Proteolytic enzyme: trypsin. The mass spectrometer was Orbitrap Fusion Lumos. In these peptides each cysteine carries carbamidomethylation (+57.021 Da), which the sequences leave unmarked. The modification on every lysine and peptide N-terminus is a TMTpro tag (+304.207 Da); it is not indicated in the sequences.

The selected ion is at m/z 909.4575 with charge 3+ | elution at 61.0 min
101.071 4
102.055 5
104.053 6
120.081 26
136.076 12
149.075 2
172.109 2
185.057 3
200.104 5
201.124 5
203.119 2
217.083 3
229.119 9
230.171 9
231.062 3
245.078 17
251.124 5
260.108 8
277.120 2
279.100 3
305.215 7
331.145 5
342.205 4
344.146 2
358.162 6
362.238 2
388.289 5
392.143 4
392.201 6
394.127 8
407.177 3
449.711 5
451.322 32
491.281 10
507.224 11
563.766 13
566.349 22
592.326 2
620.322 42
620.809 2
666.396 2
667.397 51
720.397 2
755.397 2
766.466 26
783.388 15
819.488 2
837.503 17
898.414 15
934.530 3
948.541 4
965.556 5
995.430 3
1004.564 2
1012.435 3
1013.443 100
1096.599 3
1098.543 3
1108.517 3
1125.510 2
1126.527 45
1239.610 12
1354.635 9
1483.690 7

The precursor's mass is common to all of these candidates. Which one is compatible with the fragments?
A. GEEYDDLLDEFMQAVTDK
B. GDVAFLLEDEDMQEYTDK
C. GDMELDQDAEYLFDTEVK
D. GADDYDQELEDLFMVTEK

A
b and y ions matched to peaks: 17 for A, 4 for B, 2 for C and 2 for D.

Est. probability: 0.99
Assigned peaks:
1013.443	b6
667.397	y3
1126.527	b7
620.322	b3
451.322	y1
120.081	Imm-F
766.466	y4
566.349	y2
837.503	y5
245.078	internal-DE
783.388	b4
898.414	b5
1239.610	b8
136.076	Imm-Y
491.281	b2
229.119	internal-DL
1354.635	b9
394.127	internal-YDD
260.108	internal-MQ
1483.690	b10
305.215	cleaved tag
104.053	Imm-M
358.162	internal-LDE
965.556	y6
201.124	internal-VT
331.145	internal-MQA
200.104	internal-QA
102.055	Imm-E
101.071	Imm-Q
948.541	y6-NH3
342.205	internal-DLL
1096.599	y7
279.100	internal-YD
995.430	b6-H2O
231.062	internal-DD
217.083	internal-TD
1108.517	b7-H2O
407.177	internal-FMQ
277.120	internal-EF
592.326	a3
344.146	internal-DDL
172.109	internal-QA-CO
362.238	b1
755.397	a4
819.488	y5-H2O